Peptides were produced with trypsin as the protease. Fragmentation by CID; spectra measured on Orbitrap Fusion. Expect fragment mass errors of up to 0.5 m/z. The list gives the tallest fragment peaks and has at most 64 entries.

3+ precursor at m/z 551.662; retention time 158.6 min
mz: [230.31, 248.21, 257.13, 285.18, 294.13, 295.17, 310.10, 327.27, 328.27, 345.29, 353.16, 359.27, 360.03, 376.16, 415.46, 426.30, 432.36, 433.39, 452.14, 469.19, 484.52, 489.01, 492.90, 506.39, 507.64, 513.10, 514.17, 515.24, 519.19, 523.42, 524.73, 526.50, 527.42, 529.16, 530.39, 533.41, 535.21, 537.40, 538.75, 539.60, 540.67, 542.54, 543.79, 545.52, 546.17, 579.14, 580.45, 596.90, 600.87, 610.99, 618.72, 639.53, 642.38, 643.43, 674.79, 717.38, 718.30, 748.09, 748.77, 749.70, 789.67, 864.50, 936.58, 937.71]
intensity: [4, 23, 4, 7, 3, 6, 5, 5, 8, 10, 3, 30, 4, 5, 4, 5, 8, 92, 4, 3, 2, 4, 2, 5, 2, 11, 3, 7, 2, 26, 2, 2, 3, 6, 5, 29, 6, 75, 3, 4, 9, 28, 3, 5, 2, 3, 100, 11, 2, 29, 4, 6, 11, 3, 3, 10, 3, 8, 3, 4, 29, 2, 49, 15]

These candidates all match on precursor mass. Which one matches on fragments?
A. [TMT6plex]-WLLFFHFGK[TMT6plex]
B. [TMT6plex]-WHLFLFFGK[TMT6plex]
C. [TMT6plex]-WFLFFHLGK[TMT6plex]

Candidate A. The counts of b and y ions that match are 15 for A, 6 for B and 8 for C.

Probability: 99%
Fragment ions:
y1: 376.16
y2: 433.39
y3: 580.45
y4: 717.38
y5: 864.50
y6^2: 506.39
b3: 642.38
b4: 789.67
b5: 936.58
b6^2: 537.40
b7^2: 610.99
b8^2: 639.53
y4^2 or y1-NH3: 359.27
b3 isotope: 643.43
y4 isotope: 718.30
b5 isotope: 937.71